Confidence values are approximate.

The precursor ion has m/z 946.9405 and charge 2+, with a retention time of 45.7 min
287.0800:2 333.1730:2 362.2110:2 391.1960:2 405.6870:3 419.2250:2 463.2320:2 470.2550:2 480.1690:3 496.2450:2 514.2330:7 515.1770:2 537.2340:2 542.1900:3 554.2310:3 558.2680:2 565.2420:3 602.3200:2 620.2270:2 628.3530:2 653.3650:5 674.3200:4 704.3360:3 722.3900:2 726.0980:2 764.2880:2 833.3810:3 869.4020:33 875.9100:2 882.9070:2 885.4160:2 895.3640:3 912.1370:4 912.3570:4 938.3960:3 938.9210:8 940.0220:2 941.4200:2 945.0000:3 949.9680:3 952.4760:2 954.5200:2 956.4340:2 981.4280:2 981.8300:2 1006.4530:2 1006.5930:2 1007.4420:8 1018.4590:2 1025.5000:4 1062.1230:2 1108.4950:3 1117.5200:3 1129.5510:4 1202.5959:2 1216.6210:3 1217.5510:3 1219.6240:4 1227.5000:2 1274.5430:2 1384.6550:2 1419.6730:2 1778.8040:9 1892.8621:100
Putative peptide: VGNNEYSFIPFEYEGK
P(correct): 0.90
PTMs: none
Chemical formula: C88H121N19O28
Precursor error: +1.9 ppm
Cleavages seen: 5 of 15
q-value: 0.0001
From protein: SMI1/KNR4 family protein (SAMN05444388_11049, A0A1M5SLN3)
Residues: 302-317
Precursor neutral mass: 1891.866 Da
Order taken from the database: V1-E5, Y6-S7, F8-I9, P10-E12, E14-K16
Peak annotations:
287.0800 2 ?
333.1730 2 y3
362.2110 2 ?
391.1960 2 ?
405.6870 3 ?
419.2250 2 ?
463.2320 2 ?
470.2550 2 ?
480.1690 3 ?
496.2450 2 y4
514.2330 7 b5
515.1770 2 ?
537.2340 2 ?
542.1900 3 ?
554.2310 3 ?
558.2680 2 ?
565.2420 3 ?
602.3200 2 ?
620.2270 2 ?
628.3530 2 ?
653.3650 5 ?
674.3200 4 ?
704.3360 3 ?
722.3900 2 ?
726.0980 2 ?
764.2880 2 ?
833.3810 3 ?
869.4020 33 y7
875.9100 2 ?
882.9070 2 ?
885.4160 2 ?
895.3640 3 ?
912.1370 4 ?
912.3570 4 ?
938.3960 3 ?
938.9210 8 ?
940.0220 2 ?
941.4200 2 ?
945.0000 3 ?
949.9680 3 ?
952.4760 2 ?
954.5200 2 ?
956.4340 2 ?
981.4280 2 ?
981.8300 2 ?
1006.4530 2 b9-H2O
1006.5930 2 ?
1007.4420 8 b9-NH3
1018.4590 2 ?
1025.5000 4 ?
1062.1230 2 ?
1108.4950 3 ?
1117.5200 3 ?
1129.5510 4 y9
1202.5959 2 ?
1216.6210 3 ?
1217.5510 3 ?
1219.6240 4 ?
1227.5000 2 ?
1274.5430 2 ?
1384.6550 2 ?
1419.6730 2 ?
1778.8040 9 ?
1892.8621 100 precursor

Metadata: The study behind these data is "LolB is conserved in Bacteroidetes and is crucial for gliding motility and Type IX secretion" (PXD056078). The sample material stems from Flavobacterium johnsoniae. Protein digestion was performed with trypsin. Instrument used: timsTOF Pro.